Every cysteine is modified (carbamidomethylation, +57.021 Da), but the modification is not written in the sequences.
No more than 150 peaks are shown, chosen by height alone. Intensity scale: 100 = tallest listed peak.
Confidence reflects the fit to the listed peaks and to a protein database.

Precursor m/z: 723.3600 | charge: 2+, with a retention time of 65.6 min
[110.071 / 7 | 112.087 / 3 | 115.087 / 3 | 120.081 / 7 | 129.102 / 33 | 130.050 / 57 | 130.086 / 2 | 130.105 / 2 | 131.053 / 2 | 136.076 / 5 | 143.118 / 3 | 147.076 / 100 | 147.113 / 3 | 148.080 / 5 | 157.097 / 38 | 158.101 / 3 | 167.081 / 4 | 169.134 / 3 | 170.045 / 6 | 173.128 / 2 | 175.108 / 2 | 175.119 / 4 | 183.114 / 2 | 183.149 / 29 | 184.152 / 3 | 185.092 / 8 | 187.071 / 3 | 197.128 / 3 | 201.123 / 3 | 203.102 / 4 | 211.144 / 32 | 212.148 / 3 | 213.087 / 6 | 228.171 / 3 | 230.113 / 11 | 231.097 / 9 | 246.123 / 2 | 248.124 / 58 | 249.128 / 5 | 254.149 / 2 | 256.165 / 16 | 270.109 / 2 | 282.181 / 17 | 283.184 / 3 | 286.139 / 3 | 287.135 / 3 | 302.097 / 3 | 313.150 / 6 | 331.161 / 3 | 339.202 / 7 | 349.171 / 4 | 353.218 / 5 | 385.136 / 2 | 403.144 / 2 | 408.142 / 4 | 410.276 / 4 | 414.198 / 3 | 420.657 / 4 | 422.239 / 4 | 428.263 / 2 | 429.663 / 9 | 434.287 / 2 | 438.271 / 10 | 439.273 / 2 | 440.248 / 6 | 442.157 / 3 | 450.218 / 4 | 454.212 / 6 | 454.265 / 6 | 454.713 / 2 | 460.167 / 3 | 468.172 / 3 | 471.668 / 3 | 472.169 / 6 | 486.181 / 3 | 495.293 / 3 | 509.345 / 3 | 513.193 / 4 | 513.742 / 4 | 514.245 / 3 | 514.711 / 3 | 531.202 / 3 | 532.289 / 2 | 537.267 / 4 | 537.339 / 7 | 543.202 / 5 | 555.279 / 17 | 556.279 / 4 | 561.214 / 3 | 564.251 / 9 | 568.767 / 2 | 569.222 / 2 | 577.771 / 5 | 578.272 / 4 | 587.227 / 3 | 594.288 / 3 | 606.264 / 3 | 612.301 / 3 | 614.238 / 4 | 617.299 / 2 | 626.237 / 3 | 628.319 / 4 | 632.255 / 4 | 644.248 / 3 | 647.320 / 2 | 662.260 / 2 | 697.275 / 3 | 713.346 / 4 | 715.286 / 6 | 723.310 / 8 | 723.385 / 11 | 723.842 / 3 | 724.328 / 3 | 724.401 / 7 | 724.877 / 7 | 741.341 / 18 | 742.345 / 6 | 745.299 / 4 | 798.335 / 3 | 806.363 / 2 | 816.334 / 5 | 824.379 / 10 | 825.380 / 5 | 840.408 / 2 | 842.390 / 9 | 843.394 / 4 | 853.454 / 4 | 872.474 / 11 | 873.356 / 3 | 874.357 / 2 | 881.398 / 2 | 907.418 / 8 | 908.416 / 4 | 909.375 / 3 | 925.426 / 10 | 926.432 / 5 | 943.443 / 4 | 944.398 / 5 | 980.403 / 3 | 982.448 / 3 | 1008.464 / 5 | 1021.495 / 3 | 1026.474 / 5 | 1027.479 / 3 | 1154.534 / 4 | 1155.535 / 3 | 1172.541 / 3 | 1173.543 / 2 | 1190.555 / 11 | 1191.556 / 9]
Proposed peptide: GVVPLAGTDGETTTQ
Confidence: firm
Elemental formula: C60H100N16O25 | Mass error: +0.6 ppm | Bond coverage: 8 of 14 | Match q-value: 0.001 | Organism: Bos taurus | Neutral mass: 1444.705 Da
Peak assignments: a2 (129.102) | y1-NH3 (130.050) | a2 iso1 (130.105) | y1-NH3 iso1 (131.053) | y1 (147.076) | y1 iso1 (148.080) | b2 (157.097) | b2 iso1 (158.101) | internal VP-CO (169.134) | internal TT-CO (175.108) | internal PL-CO (183.149) | internal PL-CO iso1 (184.152) | internal TT-H2O (185.092) | internal GE (187.071) | internal VP (197.128) | internal TT (203.102) | internal PL (211.144) | internal PL iso1 (212.148) | a3 (228.171) | y2-H2O (230.113) | y2-NH3 (231.097) | y2 (248.124) | y2 iso1 (249.128) | b3 (256.165) | internal PLA (282.181) | internal PLA iso1 (283.184) | internal DGE (302.097) | y3-H2O (331.161) | internal PLAG (339.202) | y3 (349.171) | b4 (353.218) | internal TDGE (403.144) | internal PLAGT (440.248) | y4 (450.218) | a6 (509.345) | b6 (537.339) | internal PLAGTD (555.279) | internal PLAGTD iso1 (556.279) | y9 (909.375) | y12-H2O (1172.541) | y12-H2O iso1 (1173.543) | y12 (1190.555) | y12 iso1 (1191.556)

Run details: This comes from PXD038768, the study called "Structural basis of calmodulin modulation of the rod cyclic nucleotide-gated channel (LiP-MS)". This sample is of Bos taurus origin. Conditions of this sample: material: rod outer segment membranes. Cleavage enzyme: trypsin. MS/MS on Orbitrap Exploris 480, fragmentation by HCD.